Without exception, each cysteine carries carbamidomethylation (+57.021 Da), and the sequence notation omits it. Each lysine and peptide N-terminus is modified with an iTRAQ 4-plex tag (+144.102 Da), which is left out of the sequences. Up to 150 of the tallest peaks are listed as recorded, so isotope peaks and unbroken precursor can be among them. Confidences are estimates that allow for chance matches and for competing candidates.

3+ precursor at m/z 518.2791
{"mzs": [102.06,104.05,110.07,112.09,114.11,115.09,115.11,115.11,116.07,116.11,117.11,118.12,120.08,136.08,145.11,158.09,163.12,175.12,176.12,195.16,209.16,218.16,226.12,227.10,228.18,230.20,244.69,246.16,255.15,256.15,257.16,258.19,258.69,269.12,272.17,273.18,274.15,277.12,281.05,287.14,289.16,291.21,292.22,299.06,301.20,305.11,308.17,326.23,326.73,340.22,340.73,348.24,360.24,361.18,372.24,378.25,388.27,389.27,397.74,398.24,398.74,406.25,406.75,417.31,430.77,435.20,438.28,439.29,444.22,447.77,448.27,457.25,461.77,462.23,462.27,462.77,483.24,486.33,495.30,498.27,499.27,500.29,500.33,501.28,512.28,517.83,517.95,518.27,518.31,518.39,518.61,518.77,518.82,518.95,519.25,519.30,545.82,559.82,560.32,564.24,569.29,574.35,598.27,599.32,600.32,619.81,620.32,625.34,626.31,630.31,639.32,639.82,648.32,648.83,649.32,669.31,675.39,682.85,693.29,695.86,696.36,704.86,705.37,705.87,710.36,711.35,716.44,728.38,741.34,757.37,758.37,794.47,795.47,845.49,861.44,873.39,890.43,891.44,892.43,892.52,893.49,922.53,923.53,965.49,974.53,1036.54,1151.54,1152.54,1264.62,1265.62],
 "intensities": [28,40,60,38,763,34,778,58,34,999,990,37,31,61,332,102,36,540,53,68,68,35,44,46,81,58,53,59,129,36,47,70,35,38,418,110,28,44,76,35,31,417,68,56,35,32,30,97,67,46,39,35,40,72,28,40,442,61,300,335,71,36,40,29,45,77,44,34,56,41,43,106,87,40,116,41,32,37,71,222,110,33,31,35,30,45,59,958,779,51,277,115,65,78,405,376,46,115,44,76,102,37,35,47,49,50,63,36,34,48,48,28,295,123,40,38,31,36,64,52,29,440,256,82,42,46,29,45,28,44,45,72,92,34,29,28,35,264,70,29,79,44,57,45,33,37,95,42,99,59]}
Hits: {"LGTTAKEEMER": 0.99}
PTMs: only the fixed ones | Monoisotopic mass: 1551.8170 Da | Mass error: -1.0 ppm | Backbone bonds with an ion: 9 of 10 | From protein: Succinate dehydrogenase cytochrome b560 subunit, mitochondrial (Sdhc, Q9CZB0) | Location: 30-40 | Organism: Mus musculus | Observed mass: 1551.815 Da | Peptide ends: one end was not made by the enzyme
Peak labels:
imm. E	102.06
imm. M	104.05
imm. R-NH3	112.09
reporter ion	114.11
reporter ion	115.11
reporter ion	115.11
reporter ion	116.11
reporter ion	117.11
reporter ion iso1	118.12
whole tag	145.11
y(1)-NH3+	158.09
y(1)+	175.12
y(1)+ iso1	176.12
a(1)+	230.20
b(1)+	258.19
y(2)-NH3+	287.14
a(3)+	388.27
a(3)+ iso1	389.27
b(6)++	430.77
y(3)+	435.20
b(7)++	495.30
prec-H2O+++	512.28
b(8)++	559.82
b(8)++ iso1	560.32
y(4)+	564.24
y(8)++	569.29
y(9)++	619.81
y(9)++ iso1	620.32
b(9)++	625.34
y(10)-H2O++	639.32
y(10)-H2O++ iso1	639.82
y(10)++	648.32
y(10)++ iso1	648.83
y(10)++ iso2	649.32
y(5)+	693.29
y(6)+	965.49

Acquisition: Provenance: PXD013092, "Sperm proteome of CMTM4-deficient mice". The analysed material came from Mus musculus. Sample details: material: sperm; itraq mix: Cmtm4 knockout and wild type. Peptides were generated by digestion with trypsin. Measurements were performed with Q Exactive as the instrument.